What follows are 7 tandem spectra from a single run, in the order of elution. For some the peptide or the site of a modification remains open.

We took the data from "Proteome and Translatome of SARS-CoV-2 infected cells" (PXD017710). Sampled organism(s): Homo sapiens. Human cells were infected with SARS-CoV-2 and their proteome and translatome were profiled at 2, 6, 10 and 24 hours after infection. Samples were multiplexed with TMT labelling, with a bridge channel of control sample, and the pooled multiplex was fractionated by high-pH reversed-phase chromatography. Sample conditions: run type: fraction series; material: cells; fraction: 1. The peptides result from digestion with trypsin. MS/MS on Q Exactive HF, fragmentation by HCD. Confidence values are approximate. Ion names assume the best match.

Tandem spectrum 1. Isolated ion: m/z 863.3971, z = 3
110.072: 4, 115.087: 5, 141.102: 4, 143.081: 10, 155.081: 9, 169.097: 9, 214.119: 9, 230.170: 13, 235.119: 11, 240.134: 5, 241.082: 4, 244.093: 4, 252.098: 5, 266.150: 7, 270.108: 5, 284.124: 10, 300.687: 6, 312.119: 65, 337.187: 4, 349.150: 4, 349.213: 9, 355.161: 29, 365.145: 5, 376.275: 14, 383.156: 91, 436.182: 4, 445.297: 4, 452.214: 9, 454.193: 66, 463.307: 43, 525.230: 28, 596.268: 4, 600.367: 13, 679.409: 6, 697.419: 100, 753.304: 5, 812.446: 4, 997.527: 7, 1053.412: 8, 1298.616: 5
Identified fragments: none made
Peptide call: no peptide assigned

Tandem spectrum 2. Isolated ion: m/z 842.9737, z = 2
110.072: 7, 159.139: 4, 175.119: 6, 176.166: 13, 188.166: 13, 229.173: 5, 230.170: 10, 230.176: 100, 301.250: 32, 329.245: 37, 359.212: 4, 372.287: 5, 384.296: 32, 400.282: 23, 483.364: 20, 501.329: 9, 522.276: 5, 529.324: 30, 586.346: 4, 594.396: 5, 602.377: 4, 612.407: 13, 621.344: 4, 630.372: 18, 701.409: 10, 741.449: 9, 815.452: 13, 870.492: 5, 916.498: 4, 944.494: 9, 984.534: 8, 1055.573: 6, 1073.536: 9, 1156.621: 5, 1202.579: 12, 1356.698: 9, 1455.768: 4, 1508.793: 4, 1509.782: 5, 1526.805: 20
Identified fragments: none made
Peptide call: no reliable match

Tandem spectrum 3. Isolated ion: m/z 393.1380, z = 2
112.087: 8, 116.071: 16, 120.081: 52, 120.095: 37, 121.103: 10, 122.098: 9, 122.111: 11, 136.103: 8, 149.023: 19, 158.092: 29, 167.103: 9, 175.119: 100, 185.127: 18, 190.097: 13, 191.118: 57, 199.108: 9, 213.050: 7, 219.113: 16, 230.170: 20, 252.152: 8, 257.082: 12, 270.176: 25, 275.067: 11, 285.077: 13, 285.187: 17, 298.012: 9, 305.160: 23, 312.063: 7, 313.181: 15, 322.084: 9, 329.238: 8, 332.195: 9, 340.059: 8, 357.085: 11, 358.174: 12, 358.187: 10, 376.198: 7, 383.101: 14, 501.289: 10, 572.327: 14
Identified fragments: none made
Peptide call: unassigned

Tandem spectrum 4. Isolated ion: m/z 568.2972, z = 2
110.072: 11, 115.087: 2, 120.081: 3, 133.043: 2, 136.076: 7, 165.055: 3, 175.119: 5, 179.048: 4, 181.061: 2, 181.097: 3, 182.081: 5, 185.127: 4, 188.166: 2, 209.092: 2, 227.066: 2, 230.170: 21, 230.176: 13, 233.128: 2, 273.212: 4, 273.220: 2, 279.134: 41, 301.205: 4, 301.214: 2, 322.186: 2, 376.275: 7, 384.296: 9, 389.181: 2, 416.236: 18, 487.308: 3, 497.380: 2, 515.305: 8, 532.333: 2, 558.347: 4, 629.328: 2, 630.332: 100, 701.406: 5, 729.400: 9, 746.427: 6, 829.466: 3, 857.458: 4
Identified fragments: none made
Peptide call: unassigned

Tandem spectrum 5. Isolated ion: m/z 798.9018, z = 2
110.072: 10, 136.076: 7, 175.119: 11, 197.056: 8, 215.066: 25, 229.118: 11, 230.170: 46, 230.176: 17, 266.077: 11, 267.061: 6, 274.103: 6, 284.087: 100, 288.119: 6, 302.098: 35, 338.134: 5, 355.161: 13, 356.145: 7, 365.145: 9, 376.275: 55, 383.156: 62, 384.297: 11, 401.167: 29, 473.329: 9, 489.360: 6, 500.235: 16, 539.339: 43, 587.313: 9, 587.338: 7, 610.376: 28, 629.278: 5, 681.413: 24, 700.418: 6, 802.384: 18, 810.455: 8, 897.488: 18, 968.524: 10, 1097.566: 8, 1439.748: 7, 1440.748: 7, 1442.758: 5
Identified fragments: none made
Peptide call: unknown

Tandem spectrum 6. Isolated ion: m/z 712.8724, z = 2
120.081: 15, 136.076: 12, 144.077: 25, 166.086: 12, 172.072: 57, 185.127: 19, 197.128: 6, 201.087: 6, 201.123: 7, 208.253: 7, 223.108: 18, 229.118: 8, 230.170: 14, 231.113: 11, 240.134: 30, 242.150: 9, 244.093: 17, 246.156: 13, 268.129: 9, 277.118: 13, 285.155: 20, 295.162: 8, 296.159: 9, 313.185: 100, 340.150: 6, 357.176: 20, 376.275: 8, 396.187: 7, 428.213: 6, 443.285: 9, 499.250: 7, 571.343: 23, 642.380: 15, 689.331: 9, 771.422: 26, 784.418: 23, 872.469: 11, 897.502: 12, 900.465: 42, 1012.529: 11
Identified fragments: none made
Peptide call: no peptide assigned

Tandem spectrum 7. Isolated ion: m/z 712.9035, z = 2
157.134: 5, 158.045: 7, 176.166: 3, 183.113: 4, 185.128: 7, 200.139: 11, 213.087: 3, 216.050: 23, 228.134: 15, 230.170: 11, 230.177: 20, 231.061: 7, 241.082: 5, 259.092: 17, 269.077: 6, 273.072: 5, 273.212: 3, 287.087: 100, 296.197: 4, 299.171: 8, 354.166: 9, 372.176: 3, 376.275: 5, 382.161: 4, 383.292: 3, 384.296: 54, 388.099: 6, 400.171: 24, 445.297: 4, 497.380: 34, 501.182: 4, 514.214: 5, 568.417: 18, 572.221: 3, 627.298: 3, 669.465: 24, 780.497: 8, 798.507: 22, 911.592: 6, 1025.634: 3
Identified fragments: none made
Peptide call: none found